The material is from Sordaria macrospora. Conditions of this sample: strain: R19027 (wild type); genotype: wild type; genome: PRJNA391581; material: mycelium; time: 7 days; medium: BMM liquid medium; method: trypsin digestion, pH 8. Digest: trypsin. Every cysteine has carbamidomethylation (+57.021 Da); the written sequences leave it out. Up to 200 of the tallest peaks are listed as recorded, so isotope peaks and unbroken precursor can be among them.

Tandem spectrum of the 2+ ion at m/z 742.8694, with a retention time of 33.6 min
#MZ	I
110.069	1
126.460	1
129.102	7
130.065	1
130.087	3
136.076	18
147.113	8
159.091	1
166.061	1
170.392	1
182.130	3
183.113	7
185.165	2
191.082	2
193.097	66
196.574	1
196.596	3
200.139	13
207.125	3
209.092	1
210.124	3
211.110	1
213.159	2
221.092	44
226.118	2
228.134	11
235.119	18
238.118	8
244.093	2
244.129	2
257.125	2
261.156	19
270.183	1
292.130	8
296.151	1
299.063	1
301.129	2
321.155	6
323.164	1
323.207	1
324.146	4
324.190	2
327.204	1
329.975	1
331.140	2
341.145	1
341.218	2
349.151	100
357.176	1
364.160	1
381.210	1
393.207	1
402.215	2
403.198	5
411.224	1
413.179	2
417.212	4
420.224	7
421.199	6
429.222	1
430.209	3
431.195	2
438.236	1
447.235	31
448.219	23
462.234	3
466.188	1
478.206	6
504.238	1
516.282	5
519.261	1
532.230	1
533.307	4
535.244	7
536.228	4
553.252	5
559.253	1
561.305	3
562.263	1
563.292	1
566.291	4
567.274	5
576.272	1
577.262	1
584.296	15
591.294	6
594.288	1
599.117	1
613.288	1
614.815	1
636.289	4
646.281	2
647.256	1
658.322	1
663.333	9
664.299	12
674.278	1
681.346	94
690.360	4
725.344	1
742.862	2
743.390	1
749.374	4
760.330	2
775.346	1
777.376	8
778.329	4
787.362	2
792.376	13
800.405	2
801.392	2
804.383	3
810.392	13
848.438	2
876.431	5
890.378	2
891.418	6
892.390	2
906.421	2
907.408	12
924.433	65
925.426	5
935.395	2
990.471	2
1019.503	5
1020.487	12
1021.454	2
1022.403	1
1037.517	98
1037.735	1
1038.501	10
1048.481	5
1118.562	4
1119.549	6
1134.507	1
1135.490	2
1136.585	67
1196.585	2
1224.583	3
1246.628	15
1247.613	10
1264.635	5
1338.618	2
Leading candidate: GYQVLNEPHWNK [almost certain]
Modifications: none | Molecular formula: C68H97N19O19 | Calculated monoisotopic mass: 1483.7208 Da | Precursor error: +2.3 ppm | Matched intensity: 81% | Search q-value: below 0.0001 | Source protein: Malic enzyme (SMACR_02528, A0A8S8ZTS4) | Residues: 308-319 | Organism: Sordaria macrospora | Observed mass: 1483.724 Da
Interpreted peaks:
  147.113 y1
  261.156 y2
  447.235 y3
  584.296 y4
  681.346 y5
  810.392 y6
  924.433 y7
  1037.517 y8
  519.261 y8^2
  1136.585 y9
  1264.635 y10
  221.092 b2
  349.151 b3
  448.219 b4
  561.305 b5
  804.383 b7
  1038.501 b9
  1224.583 b10
  1338.618 b11
  129.102 y1-H2O
  130.087 y1-NH3
  244.129 y2-NH3
  429.222 y3-H2O
  792.376 y6-H2O
  906.421 y7-H2O
  907.408 y7-NH3
  1019.503 y8-H2O
  1119.549 y9-NH3
  1246.628 y10-H2O
  1247.613 y10-NH3
  331.140 b3-H2O
  430.209 b4-H2O
  431.195 b4-NH3
  658.322 b6-NH3
  787.362 b7-NH3
  1020.487 b9-H2O
  193.097 a2
  321.155 a3
  420.224 a4
  533.307 a5
  1196.585 a10
  185.165 int(VL-CO)
  200.139 int(QV-CO)
  207.125 int(PH-CO)
  213.159 int(VL)
  228.134 int(QV)
  235.119 int(PH)
  244.093 int(NE)
  292.130 int(YQ)
  296.151 int(HW-CO)
  301.129 int(WN)
  324.146 int(HW)
  327.204 int(VLN)
  341.145 int(NEP)
  341.218 int(QVL)
  357.176 int(LNE)
  364.160 int(EPH)
  421.199 int(PHW)
  478.206 int(NEPH)
  535.244 int(PHWN)
  110.069 imm(H)
  136.076 imm(Y)
  159.091 imm(W)